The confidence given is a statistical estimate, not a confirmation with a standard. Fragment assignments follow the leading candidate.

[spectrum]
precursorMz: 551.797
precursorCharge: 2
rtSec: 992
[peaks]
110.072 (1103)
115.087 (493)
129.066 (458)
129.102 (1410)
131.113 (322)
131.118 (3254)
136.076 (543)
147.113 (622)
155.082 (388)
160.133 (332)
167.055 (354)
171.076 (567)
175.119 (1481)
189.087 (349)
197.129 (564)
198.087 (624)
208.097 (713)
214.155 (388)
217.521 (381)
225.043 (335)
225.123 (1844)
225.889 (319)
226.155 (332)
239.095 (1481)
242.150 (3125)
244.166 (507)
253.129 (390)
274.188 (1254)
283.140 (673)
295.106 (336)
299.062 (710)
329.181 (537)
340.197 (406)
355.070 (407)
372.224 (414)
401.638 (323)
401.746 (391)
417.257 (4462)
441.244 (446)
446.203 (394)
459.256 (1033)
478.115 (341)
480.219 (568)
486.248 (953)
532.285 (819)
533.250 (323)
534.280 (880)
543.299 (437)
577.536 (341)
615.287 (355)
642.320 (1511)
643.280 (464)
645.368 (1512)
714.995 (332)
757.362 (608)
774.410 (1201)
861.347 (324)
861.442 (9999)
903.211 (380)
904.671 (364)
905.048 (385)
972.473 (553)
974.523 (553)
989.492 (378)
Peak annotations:
175.119: y1 +R
417.257: y2 +K[+114.0429]
532.285: y3 +D
645.368: y4 +L
774.410: y5 +E
861.442: y6 +S
989.492: y7 +Q
242.150: b2 +LQ
329.181: b3 +S
972.473: y7-NH3
486.248: y7-H2O 2+
225.123: b2-NH3
214.155: a2
Candidates, best first:
1) LQSELDK[+114.0429]R	almost certain
Formula: C45H79N15O17
Cleavages seen: 7 of 7
Taxon: Phaffia rhodozyma
Order not fixed by the main ion series: none

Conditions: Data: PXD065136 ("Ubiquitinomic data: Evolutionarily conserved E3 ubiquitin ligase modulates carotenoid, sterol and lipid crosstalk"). The sample analysed here came from Phaffia rhodozyma. Proteins were extracted from 12 h cultures in urea buffer, alkylated with iodoacetamide, digested with trypsin and desalted on C18. K-ε-GG peptides were enriched by antibody. Analysis used nanoLC C18 on a Q Exactive HF-X in positive mode, DDA top20 with HCD. Sample conditions: strain: CBS 6938; material: cells; time: 12 h culture; extract: K-ε-GG ubiquitin remnant peptide enrichment. Enzymatic digestion was performed using trypsin. Acquisition details: instrument Q Exactive HF-X, fragmentation HCD.